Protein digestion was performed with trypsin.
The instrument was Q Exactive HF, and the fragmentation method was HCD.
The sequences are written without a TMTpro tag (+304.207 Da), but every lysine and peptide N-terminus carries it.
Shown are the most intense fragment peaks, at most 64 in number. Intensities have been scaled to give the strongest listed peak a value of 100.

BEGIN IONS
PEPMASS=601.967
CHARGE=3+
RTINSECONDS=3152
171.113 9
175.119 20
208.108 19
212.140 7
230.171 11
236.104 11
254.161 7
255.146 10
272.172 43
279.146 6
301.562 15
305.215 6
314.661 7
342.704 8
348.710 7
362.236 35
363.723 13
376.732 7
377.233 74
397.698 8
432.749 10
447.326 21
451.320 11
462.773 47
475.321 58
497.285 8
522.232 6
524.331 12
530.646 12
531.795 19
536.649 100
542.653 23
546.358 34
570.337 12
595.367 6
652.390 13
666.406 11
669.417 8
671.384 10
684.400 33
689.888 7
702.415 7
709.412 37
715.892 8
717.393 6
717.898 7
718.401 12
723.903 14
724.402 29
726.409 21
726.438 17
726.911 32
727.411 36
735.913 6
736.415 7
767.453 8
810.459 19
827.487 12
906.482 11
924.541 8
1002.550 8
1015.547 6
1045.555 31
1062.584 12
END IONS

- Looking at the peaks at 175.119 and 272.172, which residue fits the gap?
  Peak-to-peak difference 97.053; matches proline (P), residue mass 97.053.

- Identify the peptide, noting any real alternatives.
    GLAS[Phospho]S[Phospho]PTGGALRPR	99%

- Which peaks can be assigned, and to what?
  475.32 [b2], 462.77 [y9 2+], 272.17 [y2], 709.41 [y7-NH3], 362.24 [b1], 546.36 [b3], 447.33 [a2], 175.12 [y1], 810.46 [y8-NH3], 726.44 [y7], 363.72 [y7 2+], 652.39 [y6-NH3], 827.49 [y8], 524.33 [y4-NH3], 255.15 [y2-NH3], 924.54 [y9], 669.42 [y6], 497.29 [y10-H3PO4 2+], 254.16 [y2-H2O], 305.22 [whole tag], 595.37 [y5-NH3]

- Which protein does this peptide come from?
  Proline-rich transmembrane protein 3 (Prrt3, Q6PE13), residues 829 to 842.